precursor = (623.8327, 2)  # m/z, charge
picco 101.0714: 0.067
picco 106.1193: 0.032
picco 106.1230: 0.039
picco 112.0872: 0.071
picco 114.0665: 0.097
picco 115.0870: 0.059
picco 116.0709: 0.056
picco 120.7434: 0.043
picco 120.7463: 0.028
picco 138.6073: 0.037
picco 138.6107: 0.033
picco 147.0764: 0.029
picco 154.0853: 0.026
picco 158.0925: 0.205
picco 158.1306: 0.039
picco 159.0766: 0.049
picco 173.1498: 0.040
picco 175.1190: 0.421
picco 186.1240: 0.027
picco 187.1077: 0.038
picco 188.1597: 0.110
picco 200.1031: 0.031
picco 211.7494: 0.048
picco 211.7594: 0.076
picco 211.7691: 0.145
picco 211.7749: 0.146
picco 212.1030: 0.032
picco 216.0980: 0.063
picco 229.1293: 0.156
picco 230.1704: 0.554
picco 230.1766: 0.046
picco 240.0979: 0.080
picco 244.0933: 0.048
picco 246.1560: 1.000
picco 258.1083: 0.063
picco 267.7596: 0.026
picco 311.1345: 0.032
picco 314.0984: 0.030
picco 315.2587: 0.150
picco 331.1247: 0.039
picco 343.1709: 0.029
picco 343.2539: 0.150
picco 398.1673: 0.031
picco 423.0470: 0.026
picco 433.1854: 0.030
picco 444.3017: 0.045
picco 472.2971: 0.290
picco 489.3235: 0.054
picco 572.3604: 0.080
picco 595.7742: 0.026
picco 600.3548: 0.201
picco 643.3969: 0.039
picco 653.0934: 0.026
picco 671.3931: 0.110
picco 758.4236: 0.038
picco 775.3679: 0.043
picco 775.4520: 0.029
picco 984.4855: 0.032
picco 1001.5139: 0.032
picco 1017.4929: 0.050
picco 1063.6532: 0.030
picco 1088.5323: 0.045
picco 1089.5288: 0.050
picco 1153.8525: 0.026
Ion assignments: 175.1190 -> y1, 246.1560 -> y2, 775.3679 -> y7, 343.2539 -> b1, 472.2971 -> b2, 600.3548 -> b3, 671.3931 -> b4, 758.4236 -> b5, 1001.5139 -> b7, 158.0925 -> y1-NH3, 229.1293 -> y2-NH3, 343.1709 -> y3-H2O, 984.4855 -> b7-NH3, 315.2587 -> a1, 444.3017 -> a2, 572.3604 -> a3, 643.3969 -> a4, 159.0766 -> AS internal, 200.1031 -> QA internal, 216.0980 -> SQ internal, 240.0979 -> EQ-H2O internal, 244.0933 -> QD internal, 258.1083 -> EQ internal, 331.1247 -> SQD internal, 101.0714 -> Q immonium, 112.0872 -> R-NH3 immonium, 230.1704 -> whole tag
Candidate sequences:
  (tmt)-LEQASQDAR [99%]
Calculated mass: 1245.6516 Da; Mass error: -0.6 ppm; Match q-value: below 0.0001; Source protein: Zinc finger protein swm (swm, Q9VIV2); Species: Drosophila melanogaster; Observed mass: 1245.651 Da; Order not shown by the fragments: Q6-D7

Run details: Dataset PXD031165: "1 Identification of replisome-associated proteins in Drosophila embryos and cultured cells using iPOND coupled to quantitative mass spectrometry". The biological material was derived from Drosophila melanogaster. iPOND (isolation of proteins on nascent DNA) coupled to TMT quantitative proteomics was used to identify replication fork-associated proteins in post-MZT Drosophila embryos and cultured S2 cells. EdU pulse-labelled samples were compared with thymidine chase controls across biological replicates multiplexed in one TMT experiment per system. Experimental condition: material: whole embryos; time: 3-5 h after egg laying (post-MZT); extract: iPOND streptavidin pull-down of EdU-labelled nascent chromatin; multiplexed conditions: EdU pulse and thymidine chase replicates. Digestion of the proteins employed trypsin. Fragmentation technique: HCD.